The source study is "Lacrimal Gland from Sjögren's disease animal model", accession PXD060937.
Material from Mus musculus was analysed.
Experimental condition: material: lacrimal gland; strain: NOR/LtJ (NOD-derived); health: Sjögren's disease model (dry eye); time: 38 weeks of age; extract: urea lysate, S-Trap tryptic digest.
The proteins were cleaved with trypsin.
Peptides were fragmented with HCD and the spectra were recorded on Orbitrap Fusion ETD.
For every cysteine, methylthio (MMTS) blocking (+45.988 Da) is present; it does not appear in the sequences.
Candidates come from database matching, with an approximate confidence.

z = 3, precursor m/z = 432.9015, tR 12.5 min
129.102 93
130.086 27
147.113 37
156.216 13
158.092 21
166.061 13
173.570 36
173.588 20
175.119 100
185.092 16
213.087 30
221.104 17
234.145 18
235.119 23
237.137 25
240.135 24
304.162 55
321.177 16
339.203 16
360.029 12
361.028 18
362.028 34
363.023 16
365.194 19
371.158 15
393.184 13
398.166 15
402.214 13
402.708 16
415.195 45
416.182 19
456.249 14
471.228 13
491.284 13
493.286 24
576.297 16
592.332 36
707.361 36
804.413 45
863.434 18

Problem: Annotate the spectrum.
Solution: y(1) +K = 147.113, y(2) +S = 234.145, y(3) +S = 321.177, y(5) +GI = 491.284, y(6) +T = 592.332, y(7) +D = 707.361, y(8) +P = 804.413, y(8)++ = 402.708, b(4) = 493.286, b(8) = 863.434, y(1)-H2O = 129.102, y(1)-NH3 = 130.086, y(5)-H2O++ = 237.137, y(11)-NH3++ = 576.297, b(2)-NH3 = 240.135, b(3)-NH3 = 339.203, int(QVH) = 365.194, int(PDTG) = 371.158

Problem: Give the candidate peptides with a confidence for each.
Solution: KQVHPDTGISSK - 0.99

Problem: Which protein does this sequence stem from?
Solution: H2B.U histone 2 (H2bu2, Q9D2U9), residues 47 to 58; the same sequence is also encoded elsewhere (other genes: 15).

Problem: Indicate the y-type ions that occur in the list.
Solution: y1, y2, y3, y5, y6, y7 and y8.

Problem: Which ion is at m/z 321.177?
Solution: Peak at m/z 321.177, assigned y(3): the last 3 residues (SSK), charge 1+.

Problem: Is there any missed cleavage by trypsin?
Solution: Yes; the enzyme missed 1, after K1.